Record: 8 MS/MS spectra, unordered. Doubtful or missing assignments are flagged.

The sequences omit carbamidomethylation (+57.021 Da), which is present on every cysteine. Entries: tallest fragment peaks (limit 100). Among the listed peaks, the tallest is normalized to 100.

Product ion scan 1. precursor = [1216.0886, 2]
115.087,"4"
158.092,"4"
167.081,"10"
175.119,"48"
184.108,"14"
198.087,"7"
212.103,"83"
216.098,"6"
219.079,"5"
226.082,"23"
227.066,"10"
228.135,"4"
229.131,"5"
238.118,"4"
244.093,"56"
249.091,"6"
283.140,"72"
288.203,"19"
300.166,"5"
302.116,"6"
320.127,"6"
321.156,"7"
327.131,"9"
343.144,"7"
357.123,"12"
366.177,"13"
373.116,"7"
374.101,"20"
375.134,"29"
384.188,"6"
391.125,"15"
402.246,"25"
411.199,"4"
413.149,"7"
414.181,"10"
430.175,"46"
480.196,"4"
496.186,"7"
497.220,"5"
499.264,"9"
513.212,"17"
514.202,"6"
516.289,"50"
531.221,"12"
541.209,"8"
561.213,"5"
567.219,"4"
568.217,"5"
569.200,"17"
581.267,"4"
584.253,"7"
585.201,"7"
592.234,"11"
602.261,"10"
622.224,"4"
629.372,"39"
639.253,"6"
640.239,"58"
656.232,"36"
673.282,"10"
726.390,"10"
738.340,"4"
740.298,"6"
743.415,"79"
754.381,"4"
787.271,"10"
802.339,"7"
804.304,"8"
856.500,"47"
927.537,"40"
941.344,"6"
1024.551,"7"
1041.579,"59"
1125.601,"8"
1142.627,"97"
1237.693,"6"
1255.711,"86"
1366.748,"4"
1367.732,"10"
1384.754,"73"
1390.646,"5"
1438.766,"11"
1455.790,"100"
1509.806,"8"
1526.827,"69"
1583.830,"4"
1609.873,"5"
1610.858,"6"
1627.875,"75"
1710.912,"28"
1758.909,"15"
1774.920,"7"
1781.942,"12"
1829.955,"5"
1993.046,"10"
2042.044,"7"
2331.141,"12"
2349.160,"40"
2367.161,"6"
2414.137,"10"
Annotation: 175.119: y1 +R; 288.203: y2 +L; 402.246: y3 +N; 516.289: y4 +N; 629.372: y5 +L; 743.415: y6 +N; 856.500: y7 +L; 927.537: y8 +A; 1041.579: y9 +N; 1142.627: y10 +T; 1255.711: y11 +L; 1384.754: y12 +E; 1455.790: y13 +A; 1526.827: y14 +A; 1627.875: y15 +T; 1774.920: y16 +M[+15.9949]; 244.093: b2 +QD; 375.134: b3 +M; 804.304: b7; 158.092: y1-NH3; 499.264: y4-NH3; 726.390: y6-NH3; 1024.551: y9-NH3; 1125.601: y10-NH3; 1237.693: y11-H2O; 1366.748: y12-H2O; 1367.732: y12-NH3; 1438.766: y13-NH3; 1509.806: y14-NH3; 1609.873: y15-H2O; 1610.858: y15-NH3; 1710.912: y16-CH4SO; 1781.942: y17-CH4SO; 1993.046: y19-CH4SO; 226.082: b2-H2O; 227.066: b2-NH3; 357.123: b3-H2O; 568.217: b5-H2O; 569.200: b5-NH3; 639.253: b6-H2O; 640.239: b6-NH3; 740.298: b7-CH4SO; 787.271: b7-NH3; 216.098: a2; 184.108: internal PN-CO; 212.103: internal PN; 219.079: internal AM[+15.9949]; 228.135: internal LN; 249.091: internal M[+15.9949]T; 283.140: internal PNA; 302.116: internal AM[+15.9949]T-H2O; 320.127: internal AM[+15.9949]T; 343.144: internal MPN; 414.181: internal MPNA; 430.175: internal PNAM[+15.9949]; 531.221: internal PNAM[+15.9949]T; 602.261: internal PNAM[+15.9949]TA
Interpretation: QDMPNAM[+15.9949]TAAELTNALNLNNLR
Estimated confidence: low
Also possible: QDM[+15.9949]PNAMTAAELTNALNLNNLR (very low)
The fragments leave the site open.
Precursor neutral mass: 2430.163 Da

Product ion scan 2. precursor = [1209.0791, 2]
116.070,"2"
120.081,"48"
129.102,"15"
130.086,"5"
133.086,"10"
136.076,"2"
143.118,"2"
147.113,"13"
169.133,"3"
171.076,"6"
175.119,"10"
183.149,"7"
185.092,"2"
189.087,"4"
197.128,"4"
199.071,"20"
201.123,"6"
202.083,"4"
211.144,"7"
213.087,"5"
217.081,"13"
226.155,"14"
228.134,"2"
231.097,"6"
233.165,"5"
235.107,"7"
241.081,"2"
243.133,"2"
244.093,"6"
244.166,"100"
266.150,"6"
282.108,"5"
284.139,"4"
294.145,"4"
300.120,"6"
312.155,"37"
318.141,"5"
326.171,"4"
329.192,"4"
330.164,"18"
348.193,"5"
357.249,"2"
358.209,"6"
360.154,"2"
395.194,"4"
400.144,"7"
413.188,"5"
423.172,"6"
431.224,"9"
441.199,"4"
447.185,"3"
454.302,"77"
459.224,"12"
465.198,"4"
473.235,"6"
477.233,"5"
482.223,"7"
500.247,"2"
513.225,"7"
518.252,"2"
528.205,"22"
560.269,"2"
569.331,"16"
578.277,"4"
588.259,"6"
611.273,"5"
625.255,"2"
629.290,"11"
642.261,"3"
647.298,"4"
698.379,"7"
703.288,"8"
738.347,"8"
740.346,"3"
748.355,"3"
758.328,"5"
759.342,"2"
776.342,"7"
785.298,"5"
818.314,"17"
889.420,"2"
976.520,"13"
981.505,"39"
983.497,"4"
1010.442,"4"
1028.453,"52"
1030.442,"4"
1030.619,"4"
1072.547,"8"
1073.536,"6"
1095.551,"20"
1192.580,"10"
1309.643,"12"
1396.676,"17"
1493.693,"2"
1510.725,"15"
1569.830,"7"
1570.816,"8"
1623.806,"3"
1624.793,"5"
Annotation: 147.113: y1 +K; 244.166: y2 +P; 357.249: y3 +L; 454.302: y4 +P; 569.331: y5 +D; 698.379: y6 +E; 981.505: y8 +PW; 1095.551: y9 +N; 1309.643: y11 +VD; 1396.676: y12 +S; 1510.725: y13 +N; 1623.806: y14 +L; 217.081: b2 +ES; 330.164: b3 +L; 477.233: b4 +F; 129.102: y1-H2O; 130.086: y1-NH3; 226.155: y2-H2O; 1192.580: y10-H2O; 1493.693: y13-NH3; 199.071: b2-H2O; 312.155: b3-H2O; 459.224: b4-H2O; 647.298: b6-H2O; 776.342: b7-H2O; 889.420: b8-H2O; 189.087: a2; 183.149: internal PL-CO; 185.092: internal DP-CO; 201.123: internal SL; 202.083: internal NS; 211.144: internal PL; 213.087: internal DP; 228.134: internal LN; 231.097: internal TE; 235.107: internal FS; 243.133: internal EL; 284.139: internal PW; 326.171: internal DPL; 348.193: internal SLF; 465.198: internal FSTE; 738.347: internal PWEDPL; 120.081: imm F
Interpretation: ESLFSTELNSVDNPWEDPLPK
Estimated confidence: high
Precursor neutral mass: 2416.144 Da

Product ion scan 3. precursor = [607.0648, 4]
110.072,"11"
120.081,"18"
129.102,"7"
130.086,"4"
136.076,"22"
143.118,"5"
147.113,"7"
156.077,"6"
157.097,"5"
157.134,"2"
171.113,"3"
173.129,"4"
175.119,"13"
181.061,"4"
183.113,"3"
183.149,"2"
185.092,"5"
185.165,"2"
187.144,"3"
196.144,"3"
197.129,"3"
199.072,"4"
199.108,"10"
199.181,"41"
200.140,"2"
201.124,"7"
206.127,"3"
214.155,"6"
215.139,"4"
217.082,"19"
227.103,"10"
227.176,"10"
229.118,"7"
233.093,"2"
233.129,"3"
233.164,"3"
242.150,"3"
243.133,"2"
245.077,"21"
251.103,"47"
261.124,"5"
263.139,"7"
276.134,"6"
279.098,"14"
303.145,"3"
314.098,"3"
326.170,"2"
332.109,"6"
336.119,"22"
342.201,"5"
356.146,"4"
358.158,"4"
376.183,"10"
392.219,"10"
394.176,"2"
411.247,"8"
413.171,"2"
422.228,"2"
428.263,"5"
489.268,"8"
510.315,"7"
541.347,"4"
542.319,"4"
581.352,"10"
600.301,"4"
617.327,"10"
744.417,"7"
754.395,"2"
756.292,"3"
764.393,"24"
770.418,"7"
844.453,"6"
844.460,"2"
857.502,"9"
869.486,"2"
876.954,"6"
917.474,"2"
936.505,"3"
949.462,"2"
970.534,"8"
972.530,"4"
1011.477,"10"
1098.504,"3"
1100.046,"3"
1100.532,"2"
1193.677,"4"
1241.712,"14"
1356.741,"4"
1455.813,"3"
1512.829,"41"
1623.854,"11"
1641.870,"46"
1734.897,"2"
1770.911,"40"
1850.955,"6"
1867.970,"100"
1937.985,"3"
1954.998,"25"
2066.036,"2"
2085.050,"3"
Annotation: 175.119: y1 +R; 411.247: y3 +HV; 206.127: y3 2+; 510.315: y4 +V; 581.352: y5 +A; 744.417: y6 +Y; 857.502: y7 +L; 972.530: y8 +D; 1241.712: y10 +RL; 1356.741: y11 +D; 1455.813: y12 +V; 1512.829: y13 +G; 1641.870: y14 +E; 1770.911: y15 +E; 1867.970: y16 +P; 1954.998: y17 +S; 1100.046: y19 2+ +DE; 227.176: b2 +LL; 342.201: b3 +D; 1623.854: y14-H2O; 876.954: y15-H2O 2+; 1850.955: y16-NH3; 1937.985: y17-NH3; 2066.036: y18-H2O; 949.462: b17-H2O 2+; 199.181: a2; 129.102: internal GV-CO; 143.118: internal AV-CO; 157.097: internal GV; 171.113: internal AV; 185.092: internal SP; 199.072: internal ES-H2O; 199.108: internal PE-CO; 201.124: internal LD-CO; 217.082: internal ES; 227.103: internal PE; 229.118: internal LD; 245.077: internal DE; 314.098: internal DES-H2O; 332.109: internal DES; 356.146: internal PEE; 110.072: imm H; 136.076: imm Y
Interpretation: LLDESPEEGVDRLDLYAVHVR
Estimated confidence: high
Precursor neutral mass: 2424.230 Da

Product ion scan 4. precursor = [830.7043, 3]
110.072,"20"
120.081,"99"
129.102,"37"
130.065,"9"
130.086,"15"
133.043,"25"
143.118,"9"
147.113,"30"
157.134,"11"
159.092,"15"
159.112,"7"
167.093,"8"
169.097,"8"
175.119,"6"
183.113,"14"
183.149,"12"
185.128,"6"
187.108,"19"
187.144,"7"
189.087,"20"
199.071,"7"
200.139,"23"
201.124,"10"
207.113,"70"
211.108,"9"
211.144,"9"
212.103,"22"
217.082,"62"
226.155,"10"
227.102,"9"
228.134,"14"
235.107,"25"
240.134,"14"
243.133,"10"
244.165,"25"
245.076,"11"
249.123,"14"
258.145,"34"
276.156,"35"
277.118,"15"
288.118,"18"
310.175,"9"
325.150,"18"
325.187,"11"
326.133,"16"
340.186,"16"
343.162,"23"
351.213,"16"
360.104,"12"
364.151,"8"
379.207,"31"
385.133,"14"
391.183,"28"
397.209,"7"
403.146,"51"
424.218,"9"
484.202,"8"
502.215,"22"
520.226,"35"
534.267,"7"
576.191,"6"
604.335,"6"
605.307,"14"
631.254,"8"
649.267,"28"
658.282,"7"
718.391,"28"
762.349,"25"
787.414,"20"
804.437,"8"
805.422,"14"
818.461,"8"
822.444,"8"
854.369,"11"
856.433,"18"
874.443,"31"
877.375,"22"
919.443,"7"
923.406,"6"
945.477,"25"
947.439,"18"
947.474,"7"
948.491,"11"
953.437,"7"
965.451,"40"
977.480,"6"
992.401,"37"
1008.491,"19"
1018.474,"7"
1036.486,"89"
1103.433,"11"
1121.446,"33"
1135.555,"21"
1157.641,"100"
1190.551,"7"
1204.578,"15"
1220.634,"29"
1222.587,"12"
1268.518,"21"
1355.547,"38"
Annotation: 147.113: y1 +K; 276.156: y2 +E; 391.183: y3 +D; 520.226: y4 +E; 649.267: y5 +E; 762.349: y6 +L; 877.375: y7 +D; 992.401: y8 +D; 1121.446: y9 +E; 1268.518: y10 +F; 1355.547: y11 +S; 185.128: b2 +AL; 379.207: b4 +GH; 605.307: b6 +PE; 718.391: b7 +L; 805.422: b8 +S; 965.451: b9 +C; 1036.486: b10 +A; 1135.555: b11 +V; 1222.587: b12 +S; 129.102: y1-H2O; 130.086: y1-NH3; 258.145: y2-H2O; 502.215: y4-H2O; 631.254: y5-H2O; 1103.433: y9-H2O; 787.414: b8-H2O; 947.439: b9-H2O; 1018.474: b10-H2O; 1204.578: b12-H2O; 157.134: a2; 351.213: a4; 1008.491: a10; 159.112: internal VS-CO; 169.097: internal VS-H2O; 183.113: internal LS-H2O; 187.108: internal VS; 201.124: internal LS; 207.113: internal SF-CO; 217.082: internal ED-CO; 227.102: internal PE; 235.107: internal SF; 243.133: internal EL; 245.076: internal ED; 249.123: internal FE-CO; 277.118: internal FE; 340.186: internal PEL; 360.104: internal EDD; 364.151: internal SFE; 658.282: internal PELSCA; 110.072: imm H; 120.081: imm F; 133.043: imm C(cam)
Interpretation: ALGHPELSCAVSFEDDLEEDEK
Estimated confidence: high
Precursor neutral mass: 2489.091 Da

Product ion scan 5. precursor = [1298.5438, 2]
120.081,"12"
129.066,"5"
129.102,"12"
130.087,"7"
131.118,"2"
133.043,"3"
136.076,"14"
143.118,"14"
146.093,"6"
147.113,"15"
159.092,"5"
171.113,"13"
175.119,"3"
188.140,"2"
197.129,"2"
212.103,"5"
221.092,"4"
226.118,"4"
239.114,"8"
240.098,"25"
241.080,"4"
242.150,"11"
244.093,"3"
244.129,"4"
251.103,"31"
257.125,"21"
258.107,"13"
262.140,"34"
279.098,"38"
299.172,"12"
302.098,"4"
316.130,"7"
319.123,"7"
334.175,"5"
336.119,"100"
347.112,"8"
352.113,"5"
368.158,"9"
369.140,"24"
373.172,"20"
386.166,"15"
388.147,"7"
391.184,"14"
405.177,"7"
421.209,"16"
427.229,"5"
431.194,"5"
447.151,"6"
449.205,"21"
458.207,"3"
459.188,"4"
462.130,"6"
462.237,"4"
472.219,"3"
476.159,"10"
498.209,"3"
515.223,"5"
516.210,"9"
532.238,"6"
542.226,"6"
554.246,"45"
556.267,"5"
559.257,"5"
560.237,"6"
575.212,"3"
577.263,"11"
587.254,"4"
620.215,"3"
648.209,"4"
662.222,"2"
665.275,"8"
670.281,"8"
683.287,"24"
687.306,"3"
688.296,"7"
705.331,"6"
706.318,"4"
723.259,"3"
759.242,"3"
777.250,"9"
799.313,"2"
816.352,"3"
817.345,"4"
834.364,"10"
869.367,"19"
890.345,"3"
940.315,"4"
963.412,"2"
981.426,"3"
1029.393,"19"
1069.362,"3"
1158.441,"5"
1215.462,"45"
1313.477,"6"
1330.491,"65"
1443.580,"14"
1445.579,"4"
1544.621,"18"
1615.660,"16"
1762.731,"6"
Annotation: 147.113: y1 +K; 262.140: y2 +D; 391.184: y3 +E; 554.246: y4 +Y; 683.287: y5 +E; 869.367: y6 +W; 1029.393: y7 +C; 1158.441: y8 +E; 1215.462: y9 +G; 1330.491: y10 +D; 1443.580: y11 +L; 1544.621: y12 +T; 1615.660: y13 +A; 1762.731: y14 +F; 279.098: b2 +DY; 336.119: b3 +G; 449.205: b4 +L; 577.263: b5 +Q; 834.364: b7 +QE; 981.426: b8 +F; 129.102: y1-H2O; 130.087: y1-NH3; 244.129: y2-H2O; 373.172: y3-H2O; 665.275: y5-H2O; 431.194: b4-H2O; 559.257: b5-H2O; 560.237: b5-NH3; 687.306: b6-H2O; 688.296: b6-NH3; 816.352: b7-H2O; 251.103: a2; 421.209: a4; 143.118: internal GL-CO; 171.113: internal GL; 221.092: internal YG; 240.098: internal QE-H2O; 242.150: internal LQ; 257.125: internal QQ; 258.107: internal QE; 299.172: internal GLQ; 302.098: internal DGE; 316.130: internal WE; 334.175: internal YGL; 368.158: internal QQE-H2O; 386.166: internal QQE; 405.177: internal QEF; 427.229: internal GLQQ; 462.130: internal DGEC; 462.237: internal YGLQ; 476.159: internal ECW; 120.081: imm F; 133.043: imm C(cam); 136.076: imm Y; 159.092: imm W
Interpretation: DYGLQQEFATLDGECWEYEDK
Estimated confidence: high
Precursor neutral mass: 2595.073 Da

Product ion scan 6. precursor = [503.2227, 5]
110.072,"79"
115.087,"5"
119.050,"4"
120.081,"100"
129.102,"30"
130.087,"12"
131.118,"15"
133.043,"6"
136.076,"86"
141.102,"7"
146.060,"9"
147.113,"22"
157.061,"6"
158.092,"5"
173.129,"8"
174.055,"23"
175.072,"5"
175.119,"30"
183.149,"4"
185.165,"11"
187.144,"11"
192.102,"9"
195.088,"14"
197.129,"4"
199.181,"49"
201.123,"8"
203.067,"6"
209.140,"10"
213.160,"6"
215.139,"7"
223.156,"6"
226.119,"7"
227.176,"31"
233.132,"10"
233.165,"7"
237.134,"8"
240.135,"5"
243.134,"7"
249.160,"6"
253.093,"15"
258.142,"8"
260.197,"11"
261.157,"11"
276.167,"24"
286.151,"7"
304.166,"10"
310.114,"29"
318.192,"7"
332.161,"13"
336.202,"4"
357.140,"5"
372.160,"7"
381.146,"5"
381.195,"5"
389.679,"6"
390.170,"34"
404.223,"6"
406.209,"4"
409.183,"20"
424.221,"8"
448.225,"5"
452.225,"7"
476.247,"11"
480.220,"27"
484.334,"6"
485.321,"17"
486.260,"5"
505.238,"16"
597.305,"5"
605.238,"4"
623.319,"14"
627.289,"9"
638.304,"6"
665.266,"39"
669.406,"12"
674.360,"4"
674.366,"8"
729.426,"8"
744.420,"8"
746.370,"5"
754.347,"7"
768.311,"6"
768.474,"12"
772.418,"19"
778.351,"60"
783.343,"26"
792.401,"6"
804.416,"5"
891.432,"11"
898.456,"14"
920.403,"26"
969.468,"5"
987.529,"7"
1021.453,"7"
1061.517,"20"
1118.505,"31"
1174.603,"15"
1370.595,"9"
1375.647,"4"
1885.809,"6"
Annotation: 175.119: y1 +R; 276.167: y2 +T; 476.247: y4 +AE; 623.319: y5 +F; 783.343: y6 +C; 920.403: y7 +H; 1021.453: y8 +T; 1118.505: y9 +P; 1370.595: y11 +HD; 1885.809: y15; 195.088: b2 +GH; 310.114: b3 +D; 409.183: b4 +V; 480.220: b5 +A; 627.289: b6 +F; 158.092: y1-NH3; 452.225: a5; 110.072: imm H; 120.081: imm F; 133.043: imm C(cam); 136.076: imm Y
Interpretation: GHDVAFYTNHHDPTHCFAETR
Estimated confidence: high
Precursor neutral mass: 2511.077 Da

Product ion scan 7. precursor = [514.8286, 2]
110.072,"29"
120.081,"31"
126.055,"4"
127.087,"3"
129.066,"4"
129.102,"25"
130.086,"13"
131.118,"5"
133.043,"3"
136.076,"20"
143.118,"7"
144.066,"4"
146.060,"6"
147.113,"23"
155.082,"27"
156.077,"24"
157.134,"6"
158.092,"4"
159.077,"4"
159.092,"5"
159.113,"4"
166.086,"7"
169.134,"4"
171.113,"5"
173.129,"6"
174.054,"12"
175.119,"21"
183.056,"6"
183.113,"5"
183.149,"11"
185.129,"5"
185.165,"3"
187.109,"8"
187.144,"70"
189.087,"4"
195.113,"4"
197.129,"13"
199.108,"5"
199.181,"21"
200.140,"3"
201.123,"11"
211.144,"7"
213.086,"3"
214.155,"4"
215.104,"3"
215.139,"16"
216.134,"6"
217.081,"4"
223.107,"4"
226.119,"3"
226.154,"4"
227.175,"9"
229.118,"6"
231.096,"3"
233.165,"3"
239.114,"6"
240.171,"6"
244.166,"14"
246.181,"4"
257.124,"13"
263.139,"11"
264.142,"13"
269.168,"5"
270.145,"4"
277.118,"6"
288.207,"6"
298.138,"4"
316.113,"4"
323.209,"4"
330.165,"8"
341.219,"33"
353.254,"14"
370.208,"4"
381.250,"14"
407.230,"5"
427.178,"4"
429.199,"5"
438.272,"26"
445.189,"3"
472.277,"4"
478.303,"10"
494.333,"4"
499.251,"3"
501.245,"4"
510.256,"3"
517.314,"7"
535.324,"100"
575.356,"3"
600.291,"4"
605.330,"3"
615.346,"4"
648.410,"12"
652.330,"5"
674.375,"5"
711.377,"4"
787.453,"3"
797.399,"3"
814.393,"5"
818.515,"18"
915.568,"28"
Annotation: 147.113: y1 +K; 244.166: y2 +P; 341.219: y3 +P; 438.272: y4 +P; 535.324: y5 +P; 648.410: y6 +L; 818.515: y8 +GI; 915.568: y9 +P; 211.144: b2 +IP; 381.250: b4 +GI; 494.333: b5 +L; 129.102: y1-H2O; 130.086: y1-NH3; 226.154: y2-H2O; 323.209: y3-H2O; 183.149: a2; 240.171: a3; 353.254: a4; 478.303: internal PGILP; 575.356: internal PGILPP
Interpretation: IPGILPPPPK
Estimated confidence: high
Precursor neutral mass: 1027.643 Da

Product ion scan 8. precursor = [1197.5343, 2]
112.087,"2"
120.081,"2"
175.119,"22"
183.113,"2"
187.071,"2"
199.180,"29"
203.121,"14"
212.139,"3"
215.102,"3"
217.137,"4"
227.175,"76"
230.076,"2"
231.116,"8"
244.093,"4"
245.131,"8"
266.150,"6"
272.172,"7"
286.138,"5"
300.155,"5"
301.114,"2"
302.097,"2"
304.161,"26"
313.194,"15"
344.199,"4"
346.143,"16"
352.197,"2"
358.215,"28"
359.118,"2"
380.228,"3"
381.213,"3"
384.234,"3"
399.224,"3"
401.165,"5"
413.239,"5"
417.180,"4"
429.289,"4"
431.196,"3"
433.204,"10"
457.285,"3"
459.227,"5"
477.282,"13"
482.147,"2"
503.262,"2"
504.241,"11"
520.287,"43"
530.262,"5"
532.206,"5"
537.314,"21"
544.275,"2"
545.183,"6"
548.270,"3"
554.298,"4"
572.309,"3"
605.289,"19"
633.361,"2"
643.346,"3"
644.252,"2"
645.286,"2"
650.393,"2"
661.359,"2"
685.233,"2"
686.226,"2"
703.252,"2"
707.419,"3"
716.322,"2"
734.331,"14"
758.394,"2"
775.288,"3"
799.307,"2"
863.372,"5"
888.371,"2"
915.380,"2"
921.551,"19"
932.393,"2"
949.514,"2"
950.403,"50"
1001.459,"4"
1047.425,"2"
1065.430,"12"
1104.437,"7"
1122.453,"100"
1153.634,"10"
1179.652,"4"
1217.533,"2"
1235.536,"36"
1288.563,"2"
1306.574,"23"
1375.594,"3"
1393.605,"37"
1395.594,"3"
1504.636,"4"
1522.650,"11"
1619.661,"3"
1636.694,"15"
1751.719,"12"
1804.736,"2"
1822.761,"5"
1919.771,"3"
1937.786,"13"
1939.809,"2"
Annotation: 175.119: y1 +R; 304.161: y2 +E; 433.204: y3 +E; 504.241: y4 +A; 605.289: y5 +T; 734.331: y6 +E; 863.372: y7 +E; 950.403: y8 +S; 1065.430: y9 +D; 1122.453: y10 +G; 1235.536: y11 +I; 1306.574: y12 +A; 1393.605: y13 +S; 1522.650: y14 +E; 1636.694: y15 +N; 1751.719: y16 +D; 1822.761: y17 +A; 1937.786: y18 +D; 227.175: b2 +IL; 358.215: b3 +M; 457.285: b4 +V; 572.309: b5 +D; 643.346: b6 +A; 1001.459: b9 +DNE; 716.322: y6-H2O; 932.393: y8-H2O; 1047.425: y9-H2O; 1104.437: y10-H2O; 1217.533: y11-H2O; 1288.563: y12-H2O; 1375.594: y13-H2O; 1504.636: y14-H2O; 1619.661: y15-NH3; 1804.736: y17-H2O; 1919.771: y18-H2O; 554.298: b5-H2O; 199.180: a2; 429.289: a4; 187.071: internal DA; 203.121: internal MV-CO; 215.102: internal VD; 217.137: internal LM-CO; 230.076: internal DN; 231.116: internal MV; 244.093: internal NE; 245.131: internal LM; 286.138: internal VDA; 301.114: internal ADN; 302.097: internal DAD; 344.199: internal LMV; 346.143: internal MVD; 359.118: internal DNE; 401.165: internal VDAD; 417.180: internal MVDA; 459.227: internal LMVD; 112.087: imm R-NH3
Interpretation: ILMVDADNESAIGDSEETAEER
Estimated confidence: high
Precursor neutral mass: 2393.054 Da

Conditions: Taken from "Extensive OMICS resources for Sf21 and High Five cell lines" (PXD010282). Species in the dataset: Spodoptera frugiperda and Trichoplusia ni. Digestion protease: trypsin. Where isotope peaks gave a fragment's charge, it was converted to its singly charged m/z.